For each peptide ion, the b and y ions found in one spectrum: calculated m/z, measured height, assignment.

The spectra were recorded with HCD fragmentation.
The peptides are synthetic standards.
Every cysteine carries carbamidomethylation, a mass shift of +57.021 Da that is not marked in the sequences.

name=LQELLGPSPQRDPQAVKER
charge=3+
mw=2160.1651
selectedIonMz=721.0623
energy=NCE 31
# mz;I;ion
175.119;68;y1
242.150;321;b2
304.162;9;y2
371.193;313;b3
414.240;62;y7++
432.257;10;y3
484.277;114;b4
531.325;12;y4
549.804;11;y9++
597.361;18;b5
602.362;24;y5
610.343;2;b11++
613.834;5;y10++
662.360;65;y11++
705.876;16;y12++
730.421;7;y6
754.402;400;y13++
782.913;999;y14++
827.473;302;y7
839.455;513;y15++
895.997;251;y16++
942.500;11;y8
960.518;574;y17++
1024.548;35;y18++
1334.706;17;b12
//

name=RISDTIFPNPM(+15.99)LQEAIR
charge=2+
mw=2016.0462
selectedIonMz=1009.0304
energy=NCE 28
# mz;I;ion
175.119;288;y1
357.224;54;b3
359.240;186;y3
472.251;999;b4
686.383;133;b6
833.452;204;b7
1044.547;164;b9
1184.609;105;y10
1545.809;288;y13
1842.942;50;b16
//

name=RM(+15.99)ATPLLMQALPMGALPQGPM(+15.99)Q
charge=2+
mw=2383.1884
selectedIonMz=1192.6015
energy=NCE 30
# mz;I;ion
147.076;57;y1
294.112;49;y2
304.144;19;b2
391.165;216;y3
448.186;290;y4
476.229;65;b4
576.245;18;y5
670.365;50;b12++
673.297;999;y6
786.381;72;y7
799.449;18;b7
930.490;42;b8
1058.549;18;b9
1129.586;44;b10
1142.533;201;y11
1242.670;315;b11
1255.617;20;y12
1598.822;22;b15
1711.906;124;b16
//

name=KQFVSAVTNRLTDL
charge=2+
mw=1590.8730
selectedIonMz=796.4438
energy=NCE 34
# mz;I;ion
247.129;23;y2
257.161;151;b2
348.177;15;y3
404.229;157;b3
503.298;93;b4
590.330;26;b5
617.362;32;y5
622.859;14;b11++
661.367;39;b6
673.383;24;b12++
730.896;68;b13++
731.405;97;y6
760.435;25;b7
832.452;269;y7
861.483;21;b8
931.521;252;y8
1002.558;279;y9
1089.590;999;y10
1188.658;485;y11
1335.727;859;y12
1463.785;265;y13
//

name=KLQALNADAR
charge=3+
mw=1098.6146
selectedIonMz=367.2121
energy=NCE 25
# mz;I;ion
175.119;97;y1
181.095;6;y3++
185.626;18;b3++
216.614;33;y4++
221.145;17;b4++
242.186;46;b2
246.156;999;y2
273.635;22;y5++
277.687;14;b5++
330.177;7;y6++
334.708;6;b6++
361.183;385;y3
365.696;1;y7++
370.245;178;b3
432.220;344;y4
441.282;922;b4
546.263;645;y5
554.366;218;b5
659.347;13;y6
668.409;74;b6
730.384;3;y7
739.446;3;b7
//

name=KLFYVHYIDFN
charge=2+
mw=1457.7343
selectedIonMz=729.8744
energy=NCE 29
# mz;I;ion
133.061;293;y1
242.186;158;b2
280.129;312;y2
389.255;101;b3
394.726;216;b6++
395.156;103;y3
476.258;319;b7++
508.240;40;y4
532.800;139;b8++
552.318;77;b4
590.313;999;b9++
651.386;193;b5
663.848;240;b10++
671.304;59;y5
788.445;286;b6
808.362;215;y6
907.431;60;y7
951.509;181;b7
1064.593;173;b8
1070.494;60;y8
1179.620;189;b9
1217.563;161;y9
1326.688;18;b10
1330.647;30;y10
//

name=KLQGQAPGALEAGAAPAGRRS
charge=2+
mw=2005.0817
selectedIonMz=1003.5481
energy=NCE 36
# mz;I;ion
242.186;417;b2
262.151;485;y2
370.245;712;b3
418.252;118;y3
427.266;252;b4
457.252;181;y10++
475.274;90;y4
546.311;60;y5
555.325;386;b5
578.315;59;y12++
613.834;48;y13++
642.344;55;y14++
643.363;409;y6
682.370;254;b15++
690.871;999;y15++
714.401;134;y7
723.415;88;b7
726.389;404;y16++
780.436;67;b8
785.438;111;y8
790.419;96;y17++
818.929;325;y18++
842.459;195;y9
851.473;165;b9
882.959;541;y19++
913.496;583;y10
939.501;398;y20++
951.027;288;b20++
964.557;114;b10
//

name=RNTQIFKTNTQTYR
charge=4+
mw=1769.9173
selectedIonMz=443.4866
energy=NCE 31
# mz;I;ion
175.119;576;y1
220.119;38;y3++
271.151;225;b2
338.182;233;y2
372.199;255;b3
439.230;999;y3
500.258;712;b4
506.265;215;y8++
552.301;158;b9++
567.289;230;y4
579.799;187;y9++
602.825;104;b10++
613.342;214;b5
636.341;84;y10++
668.336;51;y5
760.410;163;b6
782.379;89;y6
883.427;235;y7
//

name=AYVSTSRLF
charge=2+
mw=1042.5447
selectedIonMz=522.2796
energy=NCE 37
# mz;I;ion
166.086;31;y1
235.108;497;b2
279.170;28;y2
334.176;25;b3
421.208;5;b4
435.271;25;y3
522.303;127;y4
623.351;220;y5
710.383;999;y6
765.389;25;b7
809.452;586;y7
972.515;17;y8
//

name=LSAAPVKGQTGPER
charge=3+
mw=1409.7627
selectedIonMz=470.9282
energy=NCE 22
# mz;I;ion
175.119;8;y1
201.123;194;b2
229.622;2;y4++
272.160;80;b3
280.145;4;y5++
343.198;82;b4
401.214;11;y3
426.751;2;b9++
436.733;46;y8++
458.236;21;y4
477.274;3;b10++
486.267;16;y9++
534.793;999;y10++
539.319;2;b6
559.283;23;y5
570.312;320;y11++
605.831;898;y12++
649.347;596;y13++
687.342;5;y6
744.363;40;y7
852.494;2;b9
872.458;15;y8
971.527;3;y9
1068.580;4;y10
//

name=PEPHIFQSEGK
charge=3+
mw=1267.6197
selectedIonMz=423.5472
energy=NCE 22
# mz;I;ion
147.113;230;y1
204.134;254;y2
227.103;270;b2
231.111;94;b4++
287.653;169;b5++
348.172;71;y6++
361.187;120;b6++
404.714;138;y7++
420.209;168;y4
425.216;139;b7++
461.214;595;b4
473.243;178;y8++
521.769;999;y9++
533.254;74;b9++
548.267;441;y5
574.298;183;b5
586.291;161;y10++
695.336;434;y6
808.420;73;y7
//

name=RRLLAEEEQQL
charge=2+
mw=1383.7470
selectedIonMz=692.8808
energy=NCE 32
# mz;I;ion
132.102;62;y1
260.160;237;y2
313.210;64;b2
370.232;213;b6++
388.219;75;y3
434.754;462;b7++
499.275;999;b8++
539.378;70;b4
563.304;862;b9++
610.415;89;b5
627.333;948;b10++
646.304;36;y5
739.457;244;b6
868.500;175;b7
997.543;180;b8
1125.601;161;b9
1228.653;64;y10
//

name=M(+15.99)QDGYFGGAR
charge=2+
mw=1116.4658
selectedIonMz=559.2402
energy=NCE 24
# mz;I;ion
175.119;60;y1
246.156;25;y2
254.137;2;y5++
276.101;487;b2
303.178;79;y3
335.669;4;y6++
360.199;423;y4
391.128;221;b3
421.693;3;y8++
448.150;68;b4
485.723;25;y9++
507.267;560;y5
611.213;91;b5
670.331;131;y6
727.352;550;y7
758.281;40;b6
815.303;12;b7
842.379;999;y8
872.324;3;b8
943.361;12;b9
970.438;116;y9
//

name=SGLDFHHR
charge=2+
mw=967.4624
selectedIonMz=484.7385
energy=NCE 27
# mz;I;ion
145.061;106;b2
175.119;705;y1
258.145;210;b3
298.656;244;y4++
312.178;726;y2
356.170;624;y5++
373.172;301;b4
412.712;685;y6++
441.222;600;y7++
449.237;543;y3
596.305;755;y4
657.299;252;b6
711.332;999;y5
794.358;270;b7
824.416;87;y6
//